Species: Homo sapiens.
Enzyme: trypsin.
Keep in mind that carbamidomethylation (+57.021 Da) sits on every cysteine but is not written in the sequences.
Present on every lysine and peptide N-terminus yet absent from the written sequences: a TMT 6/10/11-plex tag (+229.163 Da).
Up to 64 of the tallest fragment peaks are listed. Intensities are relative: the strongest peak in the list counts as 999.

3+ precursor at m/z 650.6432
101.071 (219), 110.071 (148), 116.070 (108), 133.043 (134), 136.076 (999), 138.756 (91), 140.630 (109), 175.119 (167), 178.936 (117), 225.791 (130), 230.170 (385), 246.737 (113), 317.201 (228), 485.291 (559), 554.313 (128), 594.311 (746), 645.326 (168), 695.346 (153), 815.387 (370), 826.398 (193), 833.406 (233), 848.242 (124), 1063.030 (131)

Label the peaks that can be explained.
101.071 imm. Q, 110.071 imm. H, 133.043 imm. C(cam), 136.076 imm. Y, 175.119 y1, 230.170 tag ion, 317.201 b1, 485.291 b3, 594.311 y5, 645.326 b4, 815.387 b6-H2O, 826.398 y7, 833.406 b6

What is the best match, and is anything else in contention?
1. SPACTSYQMTPQGHR	99%

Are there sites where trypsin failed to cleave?
Count: 0.

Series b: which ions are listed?
b1, b3, b4 and b6.

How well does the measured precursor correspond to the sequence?
Calculation gives m/z 650.6435, hence an error of -0.5 ppm.

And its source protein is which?
Inner centromere protein (INCENP, Q9NQS7), residues 798 to 812.